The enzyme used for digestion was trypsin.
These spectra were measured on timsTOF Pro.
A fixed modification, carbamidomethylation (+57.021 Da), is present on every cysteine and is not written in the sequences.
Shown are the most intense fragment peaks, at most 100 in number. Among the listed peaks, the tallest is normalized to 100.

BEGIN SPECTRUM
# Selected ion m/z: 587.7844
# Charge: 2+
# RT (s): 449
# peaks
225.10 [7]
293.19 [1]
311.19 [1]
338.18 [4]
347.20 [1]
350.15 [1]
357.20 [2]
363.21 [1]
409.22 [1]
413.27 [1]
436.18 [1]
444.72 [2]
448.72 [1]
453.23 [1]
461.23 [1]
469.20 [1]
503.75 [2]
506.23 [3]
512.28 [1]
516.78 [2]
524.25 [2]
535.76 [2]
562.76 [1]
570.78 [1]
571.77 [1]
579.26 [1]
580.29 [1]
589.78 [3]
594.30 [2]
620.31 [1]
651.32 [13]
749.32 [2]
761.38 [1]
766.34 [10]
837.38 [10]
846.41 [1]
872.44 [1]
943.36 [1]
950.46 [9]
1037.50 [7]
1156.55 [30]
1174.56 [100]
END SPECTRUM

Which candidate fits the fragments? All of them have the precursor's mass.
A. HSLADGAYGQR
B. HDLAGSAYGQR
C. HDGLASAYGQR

A, namely HSLADGAYGQR. Count the b and y ions that match: 10 for A, 2 for B and 2 for C.

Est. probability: 99%
Peak identities: 225.10 = b2; 338.18 = b3; 409.22 = b4; 506.23 = b5-H2O; 524.25 = b5; 579.26 = parent-NH3(2+); 594.30 = y5; 651.32 = y6; 749.32 = y7-NH3; 766.34 = y7; 837.38 = y8; 950.46 = y9; 1037.50 = y10; 1174.56 = parent